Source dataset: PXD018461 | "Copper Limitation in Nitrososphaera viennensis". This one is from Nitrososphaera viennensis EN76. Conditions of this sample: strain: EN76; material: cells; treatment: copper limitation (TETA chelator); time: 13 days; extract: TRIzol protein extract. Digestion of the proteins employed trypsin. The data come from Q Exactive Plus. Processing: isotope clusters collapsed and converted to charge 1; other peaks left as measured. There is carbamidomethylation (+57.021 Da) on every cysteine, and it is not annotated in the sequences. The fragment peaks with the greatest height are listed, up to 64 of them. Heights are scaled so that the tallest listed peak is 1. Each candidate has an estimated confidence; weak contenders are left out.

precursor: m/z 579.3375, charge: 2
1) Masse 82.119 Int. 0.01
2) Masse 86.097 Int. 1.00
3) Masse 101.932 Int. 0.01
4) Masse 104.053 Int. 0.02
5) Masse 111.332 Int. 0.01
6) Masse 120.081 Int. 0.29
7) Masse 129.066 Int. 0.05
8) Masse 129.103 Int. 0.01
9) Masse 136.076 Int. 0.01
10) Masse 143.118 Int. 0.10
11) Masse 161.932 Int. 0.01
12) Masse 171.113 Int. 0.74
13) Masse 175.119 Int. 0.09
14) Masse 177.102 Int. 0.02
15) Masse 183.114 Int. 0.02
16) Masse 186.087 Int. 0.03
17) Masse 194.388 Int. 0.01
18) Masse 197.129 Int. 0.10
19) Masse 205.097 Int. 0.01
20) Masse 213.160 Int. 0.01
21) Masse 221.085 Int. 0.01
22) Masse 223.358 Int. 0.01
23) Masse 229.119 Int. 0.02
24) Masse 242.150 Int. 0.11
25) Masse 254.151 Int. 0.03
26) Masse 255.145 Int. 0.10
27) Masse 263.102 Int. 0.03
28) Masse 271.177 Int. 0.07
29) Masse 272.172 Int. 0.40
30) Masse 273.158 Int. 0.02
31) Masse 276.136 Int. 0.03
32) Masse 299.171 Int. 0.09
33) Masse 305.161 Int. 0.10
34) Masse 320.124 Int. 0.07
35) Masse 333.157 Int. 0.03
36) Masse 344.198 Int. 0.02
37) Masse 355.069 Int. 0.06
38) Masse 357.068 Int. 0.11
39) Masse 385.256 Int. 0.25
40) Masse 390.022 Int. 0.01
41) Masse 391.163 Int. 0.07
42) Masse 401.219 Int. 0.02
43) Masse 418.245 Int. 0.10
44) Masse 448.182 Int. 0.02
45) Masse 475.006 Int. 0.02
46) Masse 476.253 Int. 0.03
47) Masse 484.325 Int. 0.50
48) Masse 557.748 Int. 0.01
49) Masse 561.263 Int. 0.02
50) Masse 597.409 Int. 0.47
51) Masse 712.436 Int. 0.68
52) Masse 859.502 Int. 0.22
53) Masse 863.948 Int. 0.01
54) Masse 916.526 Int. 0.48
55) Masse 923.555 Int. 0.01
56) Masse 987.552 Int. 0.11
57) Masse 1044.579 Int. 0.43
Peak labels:
immonium L/I 86.097
immonium F 120.081
int(GA) 129.066
a2 143.118
b2 171.113
y1 175.119
int(GF-CO) 177.102
int(GAG) 186.087
int(GF) 205.097
int(IV) 213.160
int(DI) 229.119
b3 242.150
y2-NH3 255.145
int(FD) 263.102
a4 271.177
y2 272.172
int(AGF) 276.136
b4 299.171
int(GFD) 320.124
int(GAGF) 333.157
y3 385.256
int(AGFD) 391.163
y4 484.325
b6 561.263
y5 597.409
y6 712.436
y7 859.502
y8 916.526
y10 1044.579
Proposed sequence: LGAGFDIVIPR (prob. 99%)
Precursor error: +0.0 ppm
Share of listed intensity explained: 87%
Protein: Putative phosphoribosyl transferase (NVIE_010900, A0A060HFB3)
Protein positions: 89-99
Protein's organism: Nitrososphaera viennensis
Precursor neutral mass: 1156.660 Da
Order not fixed by the main ion series: none